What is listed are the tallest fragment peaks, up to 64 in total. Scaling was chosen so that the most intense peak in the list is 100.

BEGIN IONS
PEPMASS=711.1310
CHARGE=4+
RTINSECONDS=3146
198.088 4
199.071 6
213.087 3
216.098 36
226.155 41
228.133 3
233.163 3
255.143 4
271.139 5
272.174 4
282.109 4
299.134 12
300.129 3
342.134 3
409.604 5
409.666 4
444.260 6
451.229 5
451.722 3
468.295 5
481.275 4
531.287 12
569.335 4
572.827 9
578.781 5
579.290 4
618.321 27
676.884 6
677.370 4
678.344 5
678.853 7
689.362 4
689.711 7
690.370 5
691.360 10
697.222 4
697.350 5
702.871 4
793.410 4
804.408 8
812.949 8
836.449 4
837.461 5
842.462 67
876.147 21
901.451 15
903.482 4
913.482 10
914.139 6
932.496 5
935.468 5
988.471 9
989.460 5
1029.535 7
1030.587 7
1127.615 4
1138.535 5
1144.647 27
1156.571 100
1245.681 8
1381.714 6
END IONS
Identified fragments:
198.09 b2-H2O
199.07 b2-NH3
216.10 b2
226.16 int(PK)
255.14 y2-NH3
272.17 y2
299.13 b3-H2O
444.26 y4
451.23 y8^2+
468.30 int(PLTR)
481.28 int(PKPAS)
531.29 y5
578.78 y11^2+
618.32 y6
691.36 y13^2+
804.41 y7
842.46 y24^3+
876.15 y25^3+
901.45 y8
932.50 y18^2+
988.47 y9
1029.54 y20^2+
1156.57 y11
1245.68 b12
1381.71 y13
Proposed sequence: NTTPLTRPPPGLTNPKPASPWSSTAPR 99%
PTMs: none | Precursor error: +0.6 ppm | Intensity explained: 68% | Cleavages seen: 14 of 26 | Order taken from the database: N1-T2, P4-R7, P10-L12, T13-N14, P15-K16, P17-A18, T24-A25, P26-R27

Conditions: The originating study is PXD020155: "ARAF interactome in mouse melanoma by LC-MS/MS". The material is from Mus musculus. The study asks which proteins bind ARAF in NRAS-mutated mouse melanoma cells. Endogenous ARAF was immunoprecipitated from ARAF-only cells (BRAF and CRAF double knockout, 5 replicates) and from control cells with shRNA knockdown of ARAF (4 replicates). The immune complexes were compared by label-free quantitative LC-MS/MS. Conditions of this sample: strain: NRAS-mutated mouse melanoma cells; material: cultured melanoma cells; medium: HAM F-12 with 10% fetal bovine serum; extract: anti-ARAF immunoprecipitation, on-bead tryptic digest. Cleaved with trypsin. Acquired on Q Exactive HF-X with HCD.